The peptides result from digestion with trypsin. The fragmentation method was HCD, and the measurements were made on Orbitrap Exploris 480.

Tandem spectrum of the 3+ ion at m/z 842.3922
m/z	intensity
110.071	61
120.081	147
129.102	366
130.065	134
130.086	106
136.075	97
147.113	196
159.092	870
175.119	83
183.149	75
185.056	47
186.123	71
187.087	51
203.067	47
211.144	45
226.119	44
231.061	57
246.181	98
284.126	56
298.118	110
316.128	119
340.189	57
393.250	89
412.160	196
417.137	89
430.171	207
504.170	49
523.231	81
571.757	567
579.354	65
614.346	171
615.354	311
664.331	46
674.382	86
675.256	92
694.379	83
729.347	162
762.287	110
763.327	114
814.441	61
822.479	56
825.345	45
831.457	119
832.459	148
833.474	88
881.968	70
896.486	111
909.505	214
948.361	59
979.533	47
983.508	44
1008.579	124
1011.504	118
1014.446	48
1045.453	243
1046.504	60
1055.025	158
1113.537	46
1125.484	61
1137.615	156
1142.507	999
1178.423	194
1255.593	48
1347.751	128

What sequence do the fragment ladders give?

Precursor m/z = 842.3922, charge = 3+, neutral mass = 2524.155 Da.

Starting from water plus a proton (19.018), the y series reads from the C-terminus:
y1 147.113: +128.095 = K
y2 246.181: +99.068 = V
y3 393.250: +147.069 = F
y5 579.354: +186.104 = a gap consistent with S + V
y6 694.379: +115.025 = D
y7 822.479: +128.100 = K
y8 909.505: +87.026 = S
y9 1008.579: +99.074 = V
y10 1137.615: +129.036 = E
y12 1347.751: +210.136 = a gap consistent with L/I + P
From the last y ion to the intact peptide (MH+): 1177.41 = an unresolved gap

b ladder, starting at 1.007 for a proton, read from the N-terminus:
b2 231.061: +230.054 = a gap consistent with D + D
b3 417.137: +186.076 = W
b4 504.170: +87.033 = S
b ion 948.361: +444.191 = an unresolved gap
b ion 1178.423: +230.062 = a gap consistent with D + D

That gives (230.054 Da)WS(444.191 Da)(230.062 Da)(210.136 Da)EVSKD(186.104 Da)FVK; these steps do not settle the rest.

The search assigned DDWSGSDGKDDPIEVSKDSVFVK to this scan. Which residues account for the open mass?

230.054 = DD (calculated 230.054)
444.191 = GSDGK (calculated 444.197)
230.062 = DD (calculated 230.054)
210.136 = PI (calculated 210.137)
186.104 = SV (calculated 186.100)
Total: 2524.161 Da calculated, 2524.155 Da from the precursor.

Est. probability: 99%
Peak labels: 159.092 imm(W); 129.102 y1-H2O; 909.505 y8; 147.113 y1; 1178.423 b11; 1055.025 y20^2+; 1137.615 y10; 120.081 imm(F); 1347.751 y12; 1008.579 y9; 1011.504 y19^2+; 130.086 y1-NH3; 246.181 y2; 393.250 y3; 417.137 b3; 674.382 y12^2+; 694.379 y6; 881.968 y16^2+; 579.354 y5; 1046.504 y20-NH3^2+; 948.361 b9; 231.061 b2; 340.189 internal PIE; 822.479 y7; 504.170 b4; 203.067 a2